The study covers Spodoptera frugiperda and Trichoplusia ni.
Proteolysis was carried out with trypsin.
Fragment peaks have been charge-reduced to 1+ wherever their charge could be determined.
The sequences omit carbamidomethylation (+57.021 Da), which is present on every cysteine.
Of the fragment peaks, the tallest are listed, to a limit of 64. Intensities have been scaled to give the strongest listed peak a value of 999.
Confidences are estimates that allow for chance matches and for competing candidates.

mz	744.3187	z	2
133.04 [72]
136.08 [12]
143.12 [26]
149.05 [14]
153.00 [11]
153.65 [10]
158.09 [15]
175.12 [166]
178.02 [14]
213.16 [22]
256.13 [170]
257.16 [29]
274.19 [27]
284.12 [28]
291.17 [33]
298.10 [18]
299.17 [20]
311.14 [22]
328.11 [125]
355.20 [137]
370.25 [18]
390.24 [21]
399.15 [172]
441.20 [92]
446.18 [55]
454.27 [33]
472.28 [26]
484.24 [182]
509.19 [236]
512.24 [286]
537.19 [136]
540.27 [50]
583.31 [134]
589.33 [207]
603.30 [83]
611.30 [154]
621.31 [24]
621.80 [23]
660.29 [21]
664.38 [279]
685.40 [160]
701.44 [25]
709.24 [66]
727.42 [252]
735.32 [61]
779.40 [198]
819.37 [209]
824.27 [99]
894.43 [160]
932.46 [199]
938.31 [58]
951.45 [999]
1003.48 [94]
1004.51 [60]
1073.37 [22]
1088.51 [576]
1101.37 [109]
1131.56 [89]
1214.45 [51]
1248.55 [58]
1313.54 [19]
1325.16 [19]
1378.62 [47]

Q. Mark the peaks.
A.
133.04	imm. C(cam)
136.08	imm. Y
158.09	y1-NH3
175.12	y1
213.16	IV internal
257.16	y2-NH3
274.19	y2
298.10	CH internal
370.25	y3-NH3
509.19	a5
537.19	b5
660.29	y12++
664.38	y6
709.24	b7
735.32	precursor-H2O++
779.40	y7
824.27	b8
894.43	y8
938.31	b10
951.45	y9
1073.37	a11
1088.51	y10
1101.37	b11
1214.45	b12
1248.55	y11
1313.54	b13

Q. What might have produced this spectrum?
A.
* (pyro)-QGACHGDDGGYIVR | 99%

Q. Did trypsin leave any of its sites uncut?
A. Missed cleavages: none.